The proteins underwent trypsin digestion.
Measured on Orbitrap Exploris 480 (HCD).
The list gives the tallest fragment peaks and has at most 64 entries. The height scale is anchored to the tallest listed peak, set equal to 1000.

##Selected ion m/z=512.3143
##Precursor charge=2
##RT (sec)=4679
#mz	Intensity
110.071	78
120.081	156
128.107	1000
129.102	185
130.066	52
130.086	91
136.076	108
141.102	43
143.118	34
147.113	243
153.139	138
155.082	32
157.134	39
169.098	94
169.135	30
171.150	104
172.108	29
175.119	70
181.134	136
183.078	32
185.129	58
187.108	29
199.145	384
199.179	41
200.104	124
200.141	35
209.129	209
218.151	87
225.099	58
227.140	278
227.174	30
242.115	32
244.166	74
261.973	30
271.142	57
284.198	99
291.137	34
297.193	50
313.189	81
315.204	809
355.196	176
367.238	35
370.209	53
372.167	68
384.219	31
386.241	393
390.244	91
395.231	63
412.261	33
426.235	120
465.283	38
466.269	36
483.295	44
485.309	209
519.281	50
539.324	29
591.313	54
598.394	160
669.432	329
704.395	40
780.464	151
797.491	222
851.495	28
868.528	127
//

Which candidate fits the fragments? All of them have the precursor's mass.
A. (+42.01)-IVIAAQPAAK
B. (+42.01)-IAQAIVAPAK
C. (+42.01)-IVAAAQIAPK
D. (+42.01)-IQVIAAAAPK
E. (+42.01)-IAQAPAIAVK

B
The b and y ions that match come to 4 for A, 13 for B, 5 for C, 6 for D and 8 for E.

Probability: 0.85
Peaks accounted for:
147.11,y1 +K
218.15,y2 +A
315.20,y3 +P
386.24,y4 +A
485.31,y5 +V
598.39,y6 +I
669.43,y7 +A
797.49,y8 +Q
868.53,y9 +A
227.14,b2 +(+42.01)-IA
355.20,b3 +Q
426.24,b4 +A
539.32,b5 +I
129.10,y1-H2O
130.09,y1-NH3
200.14,y2-H2O
297.19,y3-H2O
780.46,y8-NH3
851.50,y9-NH3
209.13,b2-H2O
128.11,a1
199.15,a2
141.10,int(AP-CO)
157.13,int(AI-CO)
169.10,int(AP)
172.11,int(AQ-CO)
185.13,int(AI)
200.10,int(AQ)
271.14,int(AQA)
284.20,int(AIV)
313.19,int(QAI)